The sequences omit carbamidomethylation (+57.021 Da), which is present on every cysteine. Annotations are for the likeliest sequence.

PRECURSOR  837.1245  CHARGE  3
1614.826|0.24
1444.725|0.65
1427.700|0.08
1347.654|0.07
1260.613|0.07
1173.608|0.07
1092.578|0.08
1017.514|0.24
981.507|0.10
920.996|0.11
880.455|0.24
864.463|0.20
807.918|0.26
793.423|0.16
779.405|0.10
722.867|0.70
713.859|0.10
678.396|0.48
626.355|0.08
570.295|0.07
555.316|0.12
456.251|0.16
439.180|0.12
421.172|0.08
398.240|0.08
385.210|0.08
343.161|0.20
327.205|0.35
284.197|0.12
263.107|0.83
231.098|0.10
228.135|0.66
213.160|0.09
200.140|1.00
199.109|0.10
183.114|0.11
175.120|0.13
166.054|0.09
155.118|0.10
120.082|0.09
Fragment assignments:
175.120 y1 +R
678.396 y6
793.423 y7 +N[Deamidated]
880.455 y8 +S
1017.514 y9 +H
1173.608 y11 +GV
1347.654 y13 +SS
1444.725 y14 +P
722.867 y14^2+
779.405 y15^2+ +L
1614.826 y16 +G
807.918 y16^2+
864.463 y17^2+ +I
920.996 y18^2+ +L
228.135 b2 +NI
327.205 b3 +V
398.240 b4 +A
570.295 b6 +GD
1427.700 y14-NH3
713.859 y14-H2O^2+
200.140 a2
213.160 int IV
284.197 int IVA
343.161 int VAGD
385.210 int GDVL
120.082 Imm-F
Shortlist:
1. NIVAGDVLIGLPSSGVHSN[Deamidated]GFSLVR | very strong, 99%
Calculated mass: 2508.3336 Da; Cleavages seen: 16 of 24; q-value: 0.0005; Order not fixed by the main ion series: N1-I2, G5-D6, G15-V16, G20-V24

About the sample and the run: Source organism: Arabidopsis thaliana. The sample: strain: Col-0; genotype: wild type; material: seedlings (cotyledons); treatment: none (no lincomycin); time: 6 days after sowing; extract: soluble protein fraction. Enzyme: trypsin. Measurements were performed with Q Exactive as the instrument.